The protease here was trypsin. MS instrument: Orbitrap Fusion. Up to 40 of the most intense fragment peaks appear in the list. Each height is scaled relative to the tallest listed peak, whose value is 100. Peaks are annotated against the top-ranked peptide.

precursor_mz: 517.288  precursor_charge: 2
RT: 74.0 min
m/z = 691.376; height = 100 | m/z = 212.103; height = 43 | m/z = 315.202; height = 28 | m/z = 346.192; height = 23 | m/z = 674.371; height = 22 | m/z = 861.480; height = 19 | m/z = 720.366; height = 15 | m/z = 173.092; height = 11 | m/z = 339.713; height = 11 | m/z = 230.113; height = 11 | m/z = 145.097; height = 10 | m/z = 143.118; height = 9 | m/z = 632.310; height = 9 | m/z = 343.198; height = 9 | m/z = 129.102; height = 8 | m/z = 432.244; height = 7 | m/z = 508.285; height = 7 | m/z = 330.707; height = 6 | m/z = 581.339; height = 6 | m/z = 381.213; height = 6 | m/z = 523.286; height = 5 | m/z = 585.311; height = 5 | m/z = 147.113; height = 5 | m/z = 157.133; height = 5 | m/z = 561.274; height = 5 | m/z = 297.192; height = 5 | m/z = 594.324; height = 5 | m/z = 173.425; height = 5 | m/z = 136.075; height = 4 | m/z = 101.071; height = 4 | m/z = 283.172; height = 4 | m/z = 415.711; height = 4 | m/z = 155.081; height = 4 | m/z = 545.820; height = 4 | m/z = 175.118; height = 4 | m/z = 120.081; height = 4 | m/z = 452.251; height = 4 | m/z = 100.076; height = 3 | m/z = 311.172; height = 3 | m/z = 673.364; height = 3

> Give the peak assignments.
147.113  y1+ +K
381.213  y3+ +SF
452.251  y4+ +A
523.286  y5+ +A
594.324  y6+ +A
691.376  y7+ +P
346.192  y7++
861.480  y9+ +GL
173.092  b2+ +AT
230.113  b3+ +G
343.198  b4+ +L
129.102  y1-H2O+
673.364  y7-H2O+
155.081  b2-H2O+
212.103  b3-H2O+
145.097  a2+
315.202  a4+
508.285  precursor-H2O++
311.172  internal-PAAA
120.081  Imm-F

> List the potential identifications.
  ATGLPAAASFK - 0.99

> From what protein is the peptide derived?
Phosphoribosylaminoimidazolecarboxamide formyltransferase (WMQ36_25980, A0ABV1DDF9, Enterocloster hominis), residues 57 to 67.

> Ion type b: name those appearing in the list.
b2, b3 and b4.

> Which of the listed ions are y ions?
y1, y3, y4, y5, y6, y7 and y9.

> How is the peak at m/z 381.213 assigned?
m/z: 381.213 | Ion: y3+ | Description: the last 3 residues (SFK), charge 1+